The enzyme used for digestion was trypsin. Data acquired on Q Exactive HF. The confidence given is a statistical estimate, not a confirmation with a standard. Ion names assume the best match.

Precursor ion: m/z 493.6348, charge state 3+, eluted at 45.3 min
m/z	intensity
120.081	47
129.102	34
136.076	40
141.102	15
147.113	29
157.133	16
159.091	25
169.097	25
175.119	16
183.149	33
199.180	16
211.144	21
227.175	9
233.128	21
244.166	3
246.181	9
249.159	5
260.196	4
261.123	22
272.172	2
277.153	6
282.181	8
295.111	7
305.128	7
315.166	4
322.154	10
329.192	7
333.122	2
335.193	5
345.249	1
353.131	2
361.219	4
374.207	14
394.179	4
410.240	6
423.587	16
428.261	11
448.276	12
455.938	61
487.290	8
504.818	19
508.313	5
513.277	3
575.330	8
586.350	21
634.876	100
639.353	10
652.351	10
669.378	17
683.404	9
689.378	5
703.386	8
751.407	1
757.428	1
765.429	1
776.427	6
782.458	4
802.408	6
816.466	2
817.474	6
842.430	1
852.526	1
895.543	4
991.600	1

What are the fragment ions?
136.08 imm(Y), 175.12 y1, 183.15 a2, 211.14 b2, 329.19 y3, 335.19 y6^2, 374.21 int. PYL, 423.59 y11^3, 448.28 y8^2, 455.94 y12^3, 487.29 int. PYLL, 504.82 y9^2, 586.35 y10^2, 634.88 y11^2, 652.35 y6-NH3, 669.38 y6, 683.40 y12^2, 765.43 y7-NH3, 782.46 y7, 895.54 y8, 991.60 y9-NH3

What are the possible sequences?
IPPYLLLPSRPGR
How sure: secure, 99%